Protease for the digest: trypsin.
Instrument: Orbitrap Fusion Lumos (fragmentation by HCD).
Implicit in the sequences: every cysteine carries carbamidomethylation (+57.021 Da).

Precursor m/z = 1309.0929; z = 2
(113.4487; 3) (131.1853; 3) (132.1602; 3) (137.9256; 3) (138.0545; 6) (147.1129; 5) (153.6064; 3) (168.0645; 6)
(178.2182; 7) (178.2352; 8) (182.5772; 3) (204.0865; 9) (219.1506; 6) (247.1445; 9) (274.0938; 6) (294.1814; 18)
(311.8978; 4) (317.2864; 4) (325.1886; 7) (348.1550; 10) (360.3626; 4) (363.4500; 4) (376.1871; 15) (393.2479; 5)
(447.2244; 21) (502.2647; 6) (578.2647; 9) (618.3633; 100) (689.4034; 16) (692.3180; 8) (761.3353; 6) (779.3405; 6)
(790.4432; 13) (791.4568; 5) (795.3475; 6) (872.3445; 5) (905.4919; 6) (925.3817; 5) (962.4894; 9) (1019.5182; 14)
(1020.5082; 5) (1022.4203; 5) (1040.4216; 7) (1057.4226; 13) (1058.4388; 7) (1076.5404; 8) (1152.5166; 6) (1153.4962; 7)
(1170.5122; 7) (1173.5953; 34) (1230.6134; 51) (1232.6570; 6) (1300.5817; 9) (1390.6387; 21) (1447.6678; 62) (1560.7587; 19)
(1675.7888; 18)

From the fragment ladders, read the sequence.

The 2+ precursor ion, m/z 1309.0929, has neutral mass 2616.171 Da.

y series, C-terminal end first, starting from the mass of water plus a proton (19.018):
y1 147.1129: +128.0951 = K
y2 294.1814: +147.0685 = F
y3 393.2479: +99.0665 = V
y5 618.3633: +225.1154 = possibly P + Q (order not shown)
y6 689.4034: +71.0401 = A
y7 790.4432: +101.0398 = T
y9 962.4894: +172.0462 = possibly D + G (order not shown)
y10 1019.5182: +57.0288 = G
y11 1076.5404: +57.0222 = G
y12 1173.5953: +97.0549 = P
y13 1230.6134: +57.0181 = G
y14 1390.6387: +160.0253 = C(+57.02)
y15 1447.6678: +57.0291 = G
y16 1560.7587: +113.0909 = L/I
y17 1675.7888: +115.0301 = D
MH+ - last y ion: 941.39 = an unassigned stretch

Series: b; read from: N-terminus; start: a proton (1.007):
b2 247.1445: +246.1372 = possibly F + V (order not shown)
b3 376.1871: +129.0426 = E
b4 447.2244: +71.0373 = A
b5 578.2647: +131.0403 = M
b6 692.3180: +114.0533 = N
b7 779.3405: +87.0225 = S
b9 1057.4226: +278.0821 = possibly D + Y, or M + M(+15.99) (order not shown)
b10 1170.5122: +113.0896 = L/I

b 779.3405 plus y 1675.7888 differs from the neutral mass plus two protons by 163.06 = Y

Combined: <gap 246.1372>EAMNSYDLGCGPGG<gap 172.0462>TA<gap 225.1154>VFK. These steps give only the mass of each gap. Each L may be isoleucine.

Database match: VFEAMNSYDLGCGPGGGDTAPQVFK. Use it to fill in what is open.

- VF: calculated 246.137, observed 246.1372
- GD: calculated 172.048, observed 172.0462
- PQ: calculated 225.111, observed 225.1154
The whole peptide comes to 2616.162 Da, against 2616.171 measured.

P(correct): 99%
Ion assignments: 618.36 (y5), 1447.67 (y15), 1230.61 (y13), 1173.60 (y12), 1390.64 (y14), 447.22 (b4), 1560.76 (y16), 1675.79 (y17), 294.18 (y2), 689.40 (y6), 376.19 (b3), 1019.52 (y10), 790.44 (y7), 1057.42 (b9), 348.16 (internal-FEA), 578.26 (b5), 1300.58 (parent-17^2+), 247.14 (b2), 962.49 (y9), 692.32 (b6), 1076.54 (y11), 325.19 (internal-PQV), 1153.50 (b10-17), 1170.51 (b10), 761.34 (b7-18), 1152.52 (b10-18), 219.15 (a2), 779.34 (b7), 925.38 (b8-17), 147.11 (y1), 393.25 (y3)